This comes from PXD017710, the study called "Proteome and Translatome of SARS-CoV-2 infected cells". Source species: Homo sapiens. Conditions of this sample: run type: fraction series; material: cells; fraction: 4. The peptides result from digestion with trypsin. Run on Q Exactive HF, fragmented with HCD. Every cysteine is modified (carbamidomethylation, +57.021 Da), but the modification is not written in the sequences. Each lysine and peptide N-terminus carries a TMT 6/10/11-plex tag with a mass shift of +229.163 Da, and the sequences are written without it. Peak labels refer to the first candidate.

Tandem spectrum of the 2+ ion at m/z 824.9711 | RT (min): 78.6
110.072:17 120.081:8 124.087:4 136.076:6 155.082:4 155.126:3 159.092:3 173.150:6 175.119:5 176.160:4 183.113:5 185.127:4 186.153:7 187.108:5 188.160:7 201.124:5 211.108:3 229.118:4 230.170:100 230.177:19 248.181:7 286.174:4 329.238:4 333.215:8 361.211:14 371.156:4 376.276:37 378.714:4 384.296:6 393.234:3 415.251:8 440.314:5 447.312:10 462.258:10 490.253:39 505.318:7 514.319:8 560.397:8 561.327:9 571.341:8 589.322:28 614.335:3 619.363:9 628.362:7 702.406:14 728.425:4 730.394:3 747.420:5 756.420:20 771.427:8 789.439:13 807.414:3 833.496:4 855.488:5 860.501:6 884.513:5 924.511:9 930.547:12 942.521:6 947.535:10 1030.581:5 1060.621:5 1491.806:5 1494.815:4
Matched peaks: tag ion at 230.17 | b2 at 490.25 | y1 at 376.28 | b3 at 589.32 | b1 at 361.21 | b4 at 702.41 | b5 at 789.44 | y6 at 947.54 | a2 at 462.26 | y3 at 619.36 | a3 at 561.33 | b5-H2O at 771.43 | y8-H2O++ at 571.34 | a1 at 333.22 | y2 at 505.32 | y5 at 860.50 | y4 at 747.42 | b6-H2O at 884.51 | b7 at 1030.58 | y7 at 1060.62 | y4-NH3 at 730.39
Likeliest peptide: MEVISLQNEK, near certain, 99%
Theoretical neutral mass: 1647.9271 Da | Explained intensity: 56% | Bonds covered: 9 of 9 | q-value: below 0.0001 | Organism: Homo sapiens | Order not fixed by the main ion series: none